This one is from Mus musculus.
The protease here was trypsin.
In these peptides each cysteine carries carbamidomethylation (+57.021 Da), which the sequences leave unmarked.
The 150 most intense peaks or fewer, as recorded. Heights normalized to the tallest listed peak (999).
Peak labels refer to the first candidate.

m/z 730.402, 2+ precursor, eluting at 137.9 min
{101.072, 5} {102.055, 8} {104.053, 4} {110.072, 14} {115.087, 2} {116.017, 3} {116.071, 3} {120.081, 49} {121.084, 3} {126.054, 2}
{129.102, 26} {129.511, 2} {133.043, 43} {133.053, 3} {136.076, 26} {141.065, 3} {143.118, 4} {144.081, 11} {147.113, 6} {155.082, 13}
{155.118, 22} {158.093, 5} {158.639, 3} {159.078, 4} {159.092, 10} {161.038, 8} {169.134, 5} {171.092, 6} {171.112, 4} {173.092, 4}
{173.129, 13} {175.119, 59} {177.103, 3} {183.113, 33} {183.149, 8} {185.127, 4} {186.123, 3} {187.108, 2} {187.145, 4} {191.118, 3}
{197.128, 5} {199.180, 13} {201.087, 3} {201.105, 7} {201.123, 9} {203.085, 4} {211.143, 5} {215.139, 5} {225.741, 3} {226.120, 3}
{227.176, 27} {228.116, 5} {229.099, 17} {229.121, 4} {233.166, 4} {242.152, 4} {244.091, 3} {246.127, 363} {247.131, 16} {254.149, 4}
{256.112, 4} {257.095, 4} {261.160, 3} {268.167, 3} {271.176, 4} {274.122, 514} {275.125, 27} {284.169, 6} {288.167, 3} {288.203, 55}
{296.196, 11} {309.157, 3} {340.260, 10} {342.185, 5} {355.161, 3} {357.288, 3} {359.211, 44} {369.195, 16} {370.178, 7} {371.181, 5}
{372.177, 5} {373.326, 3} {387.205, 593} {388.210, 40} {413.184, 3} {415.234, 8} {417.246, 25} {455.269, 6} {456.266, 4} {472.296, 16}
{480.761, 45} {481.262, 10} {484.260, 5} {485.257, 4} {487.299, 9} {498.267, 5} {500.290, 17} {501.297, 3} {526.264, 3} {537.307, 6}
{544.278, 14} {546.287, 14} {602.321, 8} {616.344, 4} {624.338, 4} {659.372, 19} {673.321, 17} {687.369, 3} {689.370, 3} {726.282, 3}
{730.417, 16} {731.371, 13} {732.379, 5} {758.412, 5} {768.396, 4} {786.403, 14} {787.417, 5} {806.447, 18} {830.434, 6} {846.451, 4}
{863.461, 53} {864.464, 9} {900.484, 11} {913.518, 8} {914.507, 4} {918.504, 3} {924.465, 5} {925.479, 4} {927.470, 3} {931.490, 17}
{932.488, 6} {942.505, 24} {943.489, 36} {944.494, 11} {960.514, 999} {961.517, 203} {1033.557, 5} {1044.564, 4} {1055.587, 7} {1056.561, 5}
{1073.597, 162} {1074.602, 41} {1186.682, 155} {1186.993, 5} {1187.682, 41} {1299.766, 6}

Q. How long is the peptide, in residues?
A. Residues: 12.

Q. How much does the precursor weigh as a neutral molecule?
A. Neutral mass: 1458.789 Da; formula: (m/z − 1.00728) × 2.

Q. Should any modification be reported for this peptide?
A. None.

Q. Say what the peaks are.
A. {"102.055": "immonium E", "120.081": "immonium F", "121.084": "immonium F isotope", "133.043": "a1", "155.082": "int. PG", "158.093": "y1-NH3", "175.119": "y1", "183.149": "int. LP-CO", "199.180": "int. LL-CO", "211.143": "int. LP", "227.176": "int. LL", "233.166": "int. FL-CO", "246.127": "a2", "247.131": "a2 isotope", "256.112": "b2-H2O", "261.160": "int. FL", "268.167": "int. LPG", "271.176": "y2-NH3", "274.122": "b2", "275.125": "b2 isotope", "288.203": "y2", "340.260": "int. LLL", "359.211": "a3", "369.195": "b3-H2O", "372.177": "int. LEE", "387.205": "b3", "388.210": "b3 isotope", "415.234": "int. LPGF", "417.246": "y3", "472.296": "a4", "480.761": "y8++", "481.262": "y8++ isotope", "485.257": "int. LEEL", "500.290": "b4", "501.297": "b4 isotope", "537.307": "y9++", "544.278": "int. PGFLE", "546.287": "y4", "659.372": "y5", "673.321": "int. PGFLEE", "806.447": "y6", "863.461": "y7", "864.464": "y7 isotope", "942.505": "y8-H2O", "943.489": "y8-NH3", "944.494": "y8-NH3 isotope", "960.514": "y8", "961.517": "y8 isotope", "1055.587": "y9-H2O", "1073.597": "y9", "1074.602": "y9 isotope", "1186.682": "y10", "1187.682": "y10 isotope", "1299.766": "y11"}

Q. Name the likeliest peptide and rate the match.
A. CLLLPGFLEELR (confidence 99%)

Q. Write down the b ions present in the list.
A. b2, b3 and b4.

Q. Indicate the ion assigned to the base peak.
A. The ion y8 accounts for m/z 960.514: the last 8 residues (PGFLEELR), charge 1+.